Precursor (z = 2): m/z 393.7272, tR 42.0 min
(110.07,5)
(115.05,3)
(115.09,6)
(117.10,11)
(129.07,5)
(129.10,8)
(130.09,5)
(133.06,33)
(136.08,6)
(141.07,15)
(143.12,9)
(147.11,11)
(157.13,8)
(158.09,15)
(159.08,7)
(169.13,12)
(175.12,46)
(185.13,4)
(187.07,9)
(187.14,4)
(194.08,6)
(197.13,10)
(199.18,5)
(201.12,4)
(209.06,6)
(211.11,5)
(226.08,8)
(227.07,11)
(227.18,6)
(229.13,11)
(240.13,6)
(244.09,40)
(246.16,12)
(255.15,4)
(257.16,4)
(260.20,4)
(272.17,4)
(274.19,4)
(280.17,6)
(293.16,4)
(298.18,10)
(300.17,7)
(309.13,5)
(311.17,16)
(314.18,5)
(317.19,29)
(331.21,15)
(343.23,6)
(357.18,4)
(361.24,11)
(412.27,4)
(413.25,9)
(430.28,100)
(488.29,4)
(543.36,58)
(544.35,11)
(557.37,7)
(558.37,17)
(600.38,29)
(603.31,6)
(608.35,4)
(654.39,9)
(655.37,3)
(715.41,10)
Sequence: DQLLAAR - 80%
Observed mass: 785.440 Da
Assignments: {"175.12": "y1", "246.16": "y2", "317.19": "y3", "430.28": "y4", "543.36": "y5", "244.09": "b2", "357.18": "b3", "158.09": "y1-17", "229.13": "y2-17", "300.17": "y3-17", "412.27": "y4-18", "413.25": "y4-17", "654.39": "y6-17", "226.08": "b2-18", "227.07": "b2-17", "157.13": "internal LA-28", "185.13": "internal LA", "199.18": "internal LL-28", "227.18": "internal LL"}

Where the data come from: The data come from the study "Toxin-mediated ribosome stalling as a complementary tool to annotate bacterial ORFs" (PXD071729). The sample was taken from Mycobacterium tuberculosis H37Rv. The proteins were cleaved with trypsin. These spectra were measured on Orbitrap Eclipse.